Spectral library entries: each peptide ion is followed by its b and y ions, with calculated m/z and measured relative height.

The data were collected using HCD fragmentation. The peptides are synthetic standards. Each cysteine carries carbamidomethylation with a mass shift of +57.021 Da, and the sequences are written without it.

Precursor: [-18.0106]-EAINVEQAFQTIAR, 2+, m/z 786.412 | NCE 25
175.119 : 11 "y1+", 246.156 : 29 "y2+", 296.160 : 7 "b3+", 359.240 : 11 "y3+", 410.203 : 39 "b4+", 460.288 : 26 "y4+", 467.759 : 2 "y8++", 509.272 : 100 "b5+"
532.280 : 2 "y9++", 581.814 : 2 "y10++", 588.346 : 23 "y5+", 638.314 : 19 "b6+", 638.836 : 13 "y11++", 695.378 : 5 "y12++", 735.415 : 40 "y6+", 766.373 : 6 "b7+"
806.452 : 37 "y7+", 837.410 : 38 "b8+", 934.510 : 42 "y8+", 984.479 : 5 "b9+", 1063.553 : 78 "y9+", 1162.621 : 12 "y10+", 1213.585 : 4 "b11+", 1276.664 : 3 "y11+"

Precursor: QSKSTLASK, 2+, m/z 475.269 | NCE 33
147.113 : 80 "y1+", 216.098 : 8 "b2+", 234.145 : 100 "y2+", 305.182 : 49 "y3+", 344.193 : 2 "b3+", 367.724 : 12 "y7++", 411.240 : 8 "y8++", 418.266 : 16 "y4+"
519.314 : 24 "y5+", 606.346 : 76 "y6+", 645.357 : 4 "b6+", 734.441 : 32 "y7+", 803.426 : 8 "b8+", 821.473 : 19 "y8+"

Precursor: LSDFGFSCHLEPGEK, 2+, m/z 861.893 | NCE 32
147.113 : 25 "y1+", 201.123 : 38 "b2+", 316.150 : 21 "b3+", 333.177 : 12 "y3+", 430.230 : 100 "y4+", 520.240 : 7 "b5+", 559.272 : 16 "y5+", 672.356 : 9 "y6+"
704.322 : 13 "y12++", 761.835 : 9 "y13++", 805.351 : 13 "y14++", 809.415 : 11 "y7+", 969.446 : 11 "y8+", 1051.430 : 9 "b9+", 1056.478 : 21 "y9+", 1164.514 : 13 "b10+"
1203.546 : 10 "y10+", 1260.568 : 22 "y11+", 1293.557 : 31 "b11+"

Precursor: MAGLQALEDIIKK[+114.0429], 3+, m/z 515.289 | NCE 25
203.085 : 53 "b2+", 251.671 : 3 "y3++", 260.106 : 29 "b3+", 261.156 : 27 "y1+", 308.213 : 8 "y4++", 365.727 : 11 "y5++", 373.190 : 18 "b4+", 389.251 : 54 "y2+"
430.248 : 10 "y6++", 486.790 : 15 "y7++", 501.249 : 31 "b5+", 502.335 : 91 "y3+", 522.308 : 16 "y8++", 572.286 : 100 "b6+", 586.338 : 29 "y9++", 615.419 : 25 "y4+"
642.880 : 22 "y10++", 671.390 : 44 "y11++", 685.370 : 27 "b7+", 706.909 : 40 "y12++", 730.446 : 72 "y5+", 814.413 : 6 "b8+", 859.488 : 68 "y6+", 929.440 : 24 "b9+"
972.572 : 14 "y7+", 1042.524 : 4 "b10+", 1043.609 : 12 "y8+", 1155.608 : 2 "b11+", 1171.668 : 1 "y9+"